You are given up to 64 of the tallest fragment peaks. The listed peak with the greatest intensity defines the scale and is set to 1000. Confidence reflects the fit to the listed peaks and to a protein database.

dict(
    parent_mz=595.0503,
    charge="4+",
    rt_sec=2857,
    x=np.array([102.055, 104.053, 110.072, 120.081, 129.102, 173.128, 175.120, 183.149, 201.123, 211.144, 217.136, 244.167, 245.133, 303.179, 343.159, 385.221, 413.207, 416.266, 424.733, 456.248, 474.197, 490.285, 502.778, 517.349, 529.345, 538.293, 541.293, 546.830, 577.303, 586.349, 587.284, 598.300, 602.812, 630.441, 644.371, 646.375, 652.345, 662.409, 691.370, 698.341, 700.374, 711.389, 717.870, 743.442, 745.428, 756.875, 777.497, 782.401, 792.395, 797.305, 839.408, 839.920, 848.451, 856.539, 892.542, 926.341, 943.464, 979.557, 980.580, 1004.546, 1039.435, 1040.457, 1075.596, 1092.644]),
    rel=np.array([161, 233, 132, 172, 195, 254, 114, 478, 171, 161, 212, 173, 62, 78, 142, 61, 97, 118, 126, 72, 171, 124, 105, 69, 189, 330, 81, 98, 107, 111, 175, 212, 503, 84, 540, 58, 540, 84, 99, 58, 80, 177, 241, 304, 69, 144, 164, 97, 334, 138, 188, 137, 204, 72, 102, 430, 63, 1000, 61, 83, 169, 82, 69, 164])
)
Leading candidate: MINDLINQ(deam)MVEAGVHLGHQTR
Confidence: favoured
Other possibilities: MINDLIN(deam)QMVEAGVHLGHQTR [outside chance]
From protein: Small ribosomal subunit protein uS2 (rpsB, B2UPX6) | Location: 1-21 | Protein's organism: Akkermansia muciniphila | Precursor neutral mass: 2376.172 Da
Identified fragments (best match):
ion	m/z
imm E	102.055
imm M	104.053
imm H	110.072
y1	175.120
a2	217.136
b2	245.133
y7^2	424.733
internal INDL	456.248
b4	474.197
y9^2	502.778
y10^2	538.293
y4	541.293
b5	587.284
y5	598.300
y11^2	602.812
y12^2	652.345
b6	700.374
y6	711.389
y13^2	717.870
y14^2	782.401
y15^2	839.408
y7	848.451
b8	943.464
y9	1004.546
y10	1075.596

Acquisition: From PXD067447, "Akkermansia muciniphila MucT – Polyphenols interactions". Species: Akkermansia muciniphila ATCC BAA-835. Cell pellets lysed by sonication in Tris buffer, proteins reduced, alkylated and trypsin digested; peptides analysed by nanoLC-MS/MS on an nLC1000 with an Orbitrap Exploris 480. Recorded for this sample: strain: MucT (ATCC BAA-835); material: cells; medium: basal medium; treatment: vehicle control; time: 21 h. Enzymatic digestion was performed using trypsin. The peptide ions were fragmented by HCD; the mass spectrometer was Orbitrap Exploris 480.